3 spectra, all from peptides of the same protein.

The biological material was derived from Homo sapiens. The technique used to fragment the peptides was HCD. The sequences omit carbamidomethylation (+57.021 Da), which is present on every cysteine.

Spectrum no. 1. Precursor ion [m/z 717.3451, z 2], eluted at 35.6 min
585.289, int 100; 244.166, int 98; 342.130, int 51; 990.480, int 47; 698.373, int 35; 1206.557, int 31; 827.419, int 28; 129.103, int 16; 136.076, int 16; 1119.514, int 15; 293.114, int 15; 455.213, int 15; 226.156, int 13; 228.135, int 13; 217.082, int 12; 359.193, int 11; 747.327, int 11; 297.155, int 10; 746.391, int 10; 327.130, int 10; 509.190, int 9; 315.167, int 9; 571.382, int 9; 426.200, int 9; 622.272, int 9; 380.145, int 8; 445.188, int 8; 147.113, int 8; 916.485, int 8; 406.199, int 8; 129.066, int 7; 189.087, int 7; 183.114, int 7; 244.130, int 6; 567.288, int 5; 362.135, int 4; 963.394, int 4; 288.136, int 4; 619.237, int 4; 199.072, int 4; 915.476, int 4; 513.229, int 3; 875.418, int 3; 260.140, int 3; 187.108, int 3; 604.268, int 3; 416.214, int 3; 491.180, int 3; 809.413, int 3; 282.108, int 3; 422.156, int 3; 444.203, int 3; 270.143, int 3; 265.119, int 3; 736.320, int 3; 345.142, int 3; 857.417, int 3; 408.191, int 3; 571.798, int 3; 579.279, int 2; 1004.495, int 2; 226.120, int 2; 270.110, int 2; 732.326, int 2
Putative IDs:
1. AGVSEYELPEDPK (very strong, 99%)
Peak identities:
585.289, int 100 y5+; 244.166, int 98 y2+; 342.130, int 51 internal PED; 990.480, int 47 y8+; 698.373, int 35 y6+; 1206.557, int 31 y10+; 827.419, int 28 y7+; 129.103, int 16 y1-H2O+; 136.076, int 16 immonium Y; 1119.514, int 15 y9+; 293.114, int 15 internal EY; 455.213, int 15 internal LPED; 226.156, int 13 y2-H2O+; 228.135, int 13 b3+; 217.082, int 12 internal SE; 359.193, int 11 y3+; 747.327, int 11 ?; 297.155, int 10 b4-H2O+; 746.391, int 10 ?; 327.130, int 10 ?; 509.190, int 9 internal SEYE; 315.167, int 9 b4+; 571.382, int 9 ?; 426.200, int 9 b5-H2O+; 622.272, int 9 ?; 380.145, int 8 internal SEY; 445.188, int 8 ?; 147.113, int 8 y1+; 916.485, int 8 ?; 406.199, int 8 internal YEL; 129.066, int 7 b2+; 189.087, int 7 internal SE-CO; 183.114, int 7 ?; 244.130, int 6 internal GVS; 567.288, int 5 ?; 362.135, int 4 internal SEY-H2O; 963.394, int 4 ?; 288.136, int 4 ?; 619.237, int 4 ?; 199.072, int 4 internal SE-H2O; 915.476, int 4 ?; 513.229, int 3 ?; 875.418, int 3 ?; 260.140, int 3 ?; 187.108, int 3 internal VS; 604.268, int 3 ?; 416.214, int 3 ?; 491.180, int 3 ?; 809.413, int 3 y7-H2O+; 282.108, int 3 ?; 422.156, int 3 internal EYE; 444.203, int 3 ?; 270.143, int 3 ?; 265.119, int 3 internal EY-CO; 736.320, int 3 b7+; 345.142, int 3 ?; 857.417, int 3 ?; 408.191, int 3 ?; 571.798, int 3 ?; 579.279, int 2 ?; 1004.495, int 2 ?; 226.120, int 2 internal GVS-H2O; 270.110, int 2 ?; 732.326, int 2 ?

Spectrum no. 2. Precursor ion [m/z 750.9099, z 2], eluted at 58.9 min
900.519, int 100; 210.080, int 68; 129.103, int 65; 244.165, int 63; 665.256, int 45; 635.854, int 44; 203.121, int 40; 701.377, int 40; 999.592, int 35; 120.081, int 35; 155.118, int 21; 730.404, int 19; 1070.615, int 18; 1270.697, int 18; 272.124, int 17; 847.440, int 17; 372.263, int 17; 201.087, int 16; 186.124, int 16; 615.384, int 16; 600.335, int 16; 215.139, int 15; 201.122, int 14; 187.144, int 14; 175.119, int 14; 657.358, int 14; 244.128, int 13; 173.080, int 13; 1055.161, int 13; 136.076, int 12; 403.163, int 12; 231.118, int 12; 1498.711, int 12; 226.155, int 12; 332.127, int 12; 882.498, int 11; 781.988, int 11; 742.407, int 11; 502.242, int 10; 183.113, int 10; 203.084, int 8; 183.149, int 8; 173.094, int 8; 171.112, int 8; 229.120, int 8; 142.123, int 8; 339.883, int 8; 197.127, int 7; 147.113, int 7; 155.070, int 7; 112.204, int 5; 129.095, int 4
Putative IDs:
1. VMAEAVGIDKDKPK (very strong, 99%)
Peak identities:
900.519, int 100 y8+; 210.080, int 68 ?; 129.103, int 65 y1-H2O+; 244.165, int 63 y2+; 665.256, int 45 ?; 635.854, int 44 y12++; 203.121, int 40 a2+; 701.377, int 40 y13++; 999.592, int 35 y9+; 120.081, int 35 ?; 155.118, int 21 ?; 730.404, int 19 y6+; 1070.615, int 18 y10+; 1270.697, int 18 y12+; 272.124, int 17 internal AEA; 847.440, int 17 ?; 372.263, int 17 y3+; 201.087, int 16 internal AE; 186.124, int 16 ?; 615.384, int 16 y5+; 600.335, int 16 y11++; 215.139, int 15 ?; 201.122, int 14 internal ID-CO; 187.144, int 14 ?; 175.119, int 14 ?; 657.358, int 14 ?; 244.128, int 13 internal DK; 173.080, int 13 ?; 1055.161, int 13 ?; 136.076, int 12 ?; 403.163, int 12 internal MAEA; 231.118, int 12 b2+; 1498.711, int 12 ?; 226.155, int 12 y2-H2O+; 332.127, int 12 internal MAE; 882.498, int 11 y8-H2O+; 781.988, int 11 ?; 742.407, int 11 parent-NH3++; 502.242, int 10 b5+; 183.113, int 10 ?; 203.084, int 8 internal MA; 183.149, int 8 ?; 173.094, int 8 internal AE-CO; 171.112, int 8 internal AV; 229.120, int 8 internal ID; 142.123, int 8 ?; 339.883, int 8 ?; 197.127, int 7 ?; 147.113, int 7 y1+; 155.070, int 7 ?; 112.204, int 5 ?; 129.095, int 4 ?

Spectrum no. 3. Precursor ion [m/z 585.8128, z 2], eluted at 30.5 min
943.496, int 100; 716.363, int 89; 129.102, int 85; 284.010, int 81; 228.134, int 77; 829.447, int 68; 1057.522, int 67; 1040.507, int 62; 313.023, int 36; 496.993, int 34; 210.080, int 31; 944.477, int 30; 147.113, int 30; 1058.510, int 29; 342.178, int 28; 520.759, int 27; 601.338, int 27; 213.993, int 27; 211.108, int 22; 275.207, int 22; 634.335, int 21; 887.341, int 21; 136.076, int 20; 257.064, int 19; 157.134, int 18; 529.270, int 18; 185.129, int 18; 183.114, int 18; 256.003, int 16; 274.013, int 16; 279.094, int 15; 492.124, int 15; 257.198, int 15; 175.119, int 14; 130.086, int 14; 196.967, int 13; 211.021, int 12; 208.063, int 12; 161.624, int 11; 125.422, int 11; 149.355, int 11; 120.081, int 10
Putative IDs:
1. INNIDYYKK (very strong, 99%)
Peak identities:
943.496, int 100 y7+; 716.363, int 89 y5+; 129.102, int 85 y1-H2O+; 284.010, int 81 ?; 228.134, int 77 b2+; 829.447, int 68 y6+; 1057.522, int 67 ?; 1040.507, int 62 y8-NH3+; 313.023, int 36 ?; 496.993, int 34 ?; 210.080, int 31 ?; 944.477, int 30 ?; 147.113, int 30 y1+; 1058.510, int 29 ?; 342.178, int 28 b3+; 520.759, int 27 y8-NH3++; 601.338, int 27 y4+; 213.993, int 27 ?; 211.108, int 22 b2-NH3+; 275.207, int 22 y2+; 634.335, int 21 ?; 887.341, int 21 ?; 136.076, int 20 immonium Y; 257.064, int 19 ?; 157.134, int 18 ?; 529.270, int 18 y8++; 185.129, int 18 ?; 183.114, int 18 ?; 256.003, int 16 ?; 274.013, int 16 ?; 279.094, int 15 ?; 492.124, int 15 ?; 257.198, int 15 y2-H2O+; 175.119, int 14 ?; 130.086, int 14 y1-NH3+; 196.967, int 13 ?; 211.021, int 12 ?; 208.063, int 12 ?; 161.624, int 11 ?; 125.422, int 11 ?; 149.355, int 11 ?; 120.081, int 10 ?

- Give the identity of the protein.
  Fibroblast growth factor receptor 2 (FGFR2, P21802).

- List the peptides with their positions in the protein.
  AGVSEYELPEDPK (461-473), VMAEAVGIDKDKPK (496-509), INNIDYYKK (651-659).

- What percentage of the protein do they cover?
  36 of 821 residues, which is 4%.